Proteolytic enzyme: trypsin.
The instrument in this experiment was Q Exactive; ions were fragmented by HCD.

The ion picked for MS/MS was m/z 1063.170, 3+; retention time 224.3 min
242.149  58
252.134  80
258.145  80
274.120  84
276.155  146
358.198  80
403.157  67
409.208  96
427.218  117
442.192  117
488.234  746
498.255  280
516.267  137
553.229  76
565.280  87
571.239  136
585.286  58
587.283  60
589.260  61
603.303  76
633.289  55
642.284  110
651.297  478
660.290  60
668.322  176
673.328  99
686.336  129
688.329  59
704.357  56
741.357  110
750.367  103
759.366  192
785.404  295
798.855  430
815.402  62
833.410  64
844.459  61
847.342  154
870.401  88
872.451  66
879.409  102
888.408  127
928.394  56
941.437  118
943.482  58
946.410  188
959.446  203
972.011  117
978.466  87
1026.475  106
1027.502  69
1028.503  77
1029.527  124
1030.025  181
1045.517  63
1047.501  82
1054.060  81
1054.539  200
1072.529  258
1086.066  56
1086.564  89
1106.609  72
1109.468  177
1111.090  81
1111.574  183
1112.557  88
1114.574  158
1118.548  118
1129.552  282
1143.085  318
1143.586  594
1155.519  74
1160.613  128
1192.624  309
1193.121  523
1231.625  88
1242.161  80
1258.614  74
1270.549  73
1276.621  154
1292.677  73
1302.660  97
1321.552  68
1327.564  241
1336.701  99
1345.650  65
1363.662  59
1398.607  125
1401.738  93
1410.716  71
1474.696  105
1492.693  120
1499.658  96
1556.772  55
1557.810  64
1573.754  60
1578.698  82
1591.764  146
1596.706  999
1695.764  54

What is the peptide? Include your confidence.
EAGPSFAVEALGFSEVPTAGDEFEVYPDEK, highly likely, 90%

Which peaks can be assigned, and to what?
1596.706: y14 | 488.234: y4 | 651.297: y5 | 798.855: y14(2+) | 1129.552: b12 | 1072.529: b11 | 1327.564: y11 | 959.446: b10 | 759.366: b8 | 1276.621: b13 | 1591.764: b16 | 276.155: y2 | 571.239: int(PTAGDE) | 888.408: b9 | 1398.607: y12 | 1492.693: b15 | 941.437: b10-H2O | 427.218: int(EVPT) | 442.192: b5 | 741.357: b8-H2O | 642.284: b7-H2O | 1026.475: y8 | 750.367: y6 | 879.409: y7 | 1499.658: y13 | 870.401: b9-H2O | 1578.698: y14-H2O | 258.145: y2-H2O | 1258.614: b13-H2O | 1155.519: y9 | 1270.549: y10 | 1345.650: b14-H2O | 589.260: b6 | 1573.754: b16-H2O | 1363.662: b14 | 242.149: int(ALG) | 633.289: y5-H2O | 1695.764: y15

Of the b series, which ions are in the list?
b5, b6, b8, b9, b10, b11, b12, b13, b14, b15 and b16.

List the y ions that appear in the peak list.
y2, y4, y5, y6, y7, y8, y9, y10, y11, y12, y13, y14 and y15.

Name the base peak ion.
The ion observed at m/z 1596.706 is y14. It represents the last 14 residues (PTAGDEFEVYPDEK), charge 1+.